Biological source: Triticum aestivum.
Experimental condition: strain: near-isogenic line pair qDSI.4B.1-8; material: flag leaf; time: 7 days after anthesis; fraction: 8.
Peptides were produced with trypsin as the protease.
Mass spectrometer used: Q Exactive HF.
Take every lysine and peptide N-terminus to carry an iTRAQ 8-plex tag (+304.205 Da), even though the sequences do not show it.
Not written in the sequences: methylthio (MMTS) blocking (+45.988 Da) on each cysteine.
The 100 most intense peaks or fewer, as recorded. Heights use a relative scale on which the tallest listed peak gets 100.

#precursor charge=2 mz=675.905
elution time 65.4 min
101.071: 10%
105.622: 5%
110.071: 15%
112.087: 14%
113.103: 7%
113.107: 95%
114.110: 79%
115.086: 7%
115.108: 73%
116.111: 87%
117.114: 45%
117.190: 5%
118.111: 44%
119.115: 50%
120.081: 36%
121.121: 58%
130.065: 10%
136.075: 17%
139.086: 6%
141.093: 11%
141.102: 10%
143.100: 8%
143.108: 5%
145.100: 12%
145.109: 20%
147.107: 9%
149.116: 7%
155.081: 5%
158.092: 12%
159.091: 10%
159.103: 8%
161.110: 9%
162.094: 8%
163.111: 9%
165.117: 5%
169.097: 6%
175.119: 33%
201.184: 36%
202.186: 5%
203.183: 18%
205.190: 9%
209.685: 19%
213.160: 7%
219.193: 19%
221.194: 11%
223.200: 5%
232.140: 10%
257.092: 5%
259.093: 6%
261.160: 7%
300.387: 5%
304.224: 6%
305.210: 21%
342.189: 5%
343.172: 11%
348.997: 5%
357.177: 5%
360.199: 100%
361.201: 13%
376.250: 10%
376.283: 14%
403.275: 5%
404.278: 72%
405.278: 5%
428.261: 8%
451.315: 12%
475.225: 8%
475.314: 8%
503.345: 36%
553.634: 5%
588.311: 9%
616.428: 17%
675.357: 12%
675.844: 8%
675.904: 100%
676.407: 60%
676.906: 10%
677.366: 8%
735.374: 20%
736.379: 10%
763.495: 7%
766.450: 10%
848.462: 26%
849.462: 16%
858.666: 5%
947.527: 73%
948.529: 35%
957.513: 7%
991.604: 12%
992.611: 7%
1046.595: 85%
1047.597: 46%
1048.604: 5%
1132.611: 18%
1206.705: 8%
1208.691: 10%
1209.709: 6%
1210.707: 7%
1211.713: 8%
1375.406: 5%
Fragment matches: 175.119: y1, 232.140: y2, 360.199: y3, 475.225: y4, 588.311: y5, 735.374: y6, 848.462: y7, 947.527: y8, 404.278: b1, 503.345: b2, 616.428: b3, 763.495: b4, 991.604: b6, 158.092: y1-NH3, 342.189: y3-H2O, 343.172: y3-NH3, 376.283: a1, 675.904: precursor^2+, 213.160: internal VI, 261.160: internal IF, 357.177: internal LDQ, 101.071: imm Q, 112.087: imm R-NH3, 305.210: intact tag, 113.103: tag reporter, 113.107: tag reporter, 114.110: tag reporter, 115.108: tag reporter, 116.111: tag reporter, 117.114: tag reporter, 118.111: tag reporter, 119.115: tag reporter, 121.121: tag reporter, 361.201: y3 M+1, 405.278: b1 M+1, 676.407: precursor^2+ M+1, 676.906: precursor^2+ M+2, 736.379: y6 M+1, 849.462: y7 M+1, 948.529: y8 M+1, 992.611: b6 M+1
Ranking:
* VVIFLDQGR - very high
Monoisotopic mass: 1349.7974 Da; Backbone bonds with an ion: 8 of 8; Measured neutral mass: 1349.795 Da; Order taken from the database: none